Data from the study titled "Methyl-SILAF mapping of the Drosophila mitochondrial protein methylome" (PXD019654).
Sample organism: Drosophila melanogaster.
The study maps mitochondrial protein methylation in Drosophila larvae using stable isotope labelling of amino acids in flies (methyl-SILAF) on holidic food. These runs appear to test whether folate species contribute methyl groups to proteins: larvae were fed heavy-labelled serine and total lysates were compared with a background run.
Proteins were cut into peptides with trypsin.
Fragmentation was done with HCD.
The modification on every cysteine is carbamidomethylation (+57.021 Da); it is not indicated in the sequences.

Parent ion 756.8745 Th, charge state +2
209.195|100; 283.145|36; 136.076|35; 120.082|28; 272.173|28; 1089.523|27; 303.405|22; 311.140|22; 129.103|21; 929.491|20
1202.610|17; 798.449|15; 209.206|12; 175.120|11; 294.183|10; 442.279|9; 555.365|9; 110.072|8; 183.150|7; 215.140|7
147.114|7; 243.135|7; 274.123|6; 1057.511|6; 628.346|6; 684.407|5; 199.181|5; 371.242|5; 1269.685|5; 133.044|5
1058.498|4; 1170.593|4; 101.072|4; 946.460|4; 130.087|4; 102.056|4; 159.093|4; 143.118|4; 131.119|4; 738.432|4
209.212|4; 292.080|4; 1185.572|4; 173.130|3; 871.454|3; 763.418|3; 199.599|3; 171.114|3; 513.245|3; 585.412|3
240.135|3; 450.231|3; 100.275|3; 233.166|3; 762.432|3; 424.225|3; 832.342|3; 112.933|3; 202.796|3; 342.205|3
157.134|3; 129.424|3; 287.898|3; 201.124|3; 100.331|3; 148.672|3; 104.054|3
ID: YFLCMNEIAVPR
ID confidence: almost certain
PTMs: only the fixed ones; Monoisotopic mass: 1511.7265 Da; Precursor mass error: +5.3 ppm; Explained intensity: 50%; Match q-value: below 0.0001
Annotation: 102.06 = imm(E), 104.05 = imm(M), 120.08 = imm(F), 133.04 = imm(C(cam)), 136.08 = imm(Y), 143.12 = internal AV-CO, 171.11 = internal AV, 175.12 = y_1+, 215.14 = internal EI-CO, 243.14 = internal EI, 272.17 = y_2+, 274.12 = internal LC, 283.15 = a_2+, 292.08 = internal CM, 311.14 = b_2+, 371.24 = y_3+, 424.23 = b_3+, 442.28 = y_4+, 555.37 = y_5+, 684.41 = y_6+, 798.45 = y_7+, 929.49 = y_8+, 1089.52 = y_9+, 1185.57 = y_10-NH3+, 1202.61 = y_10+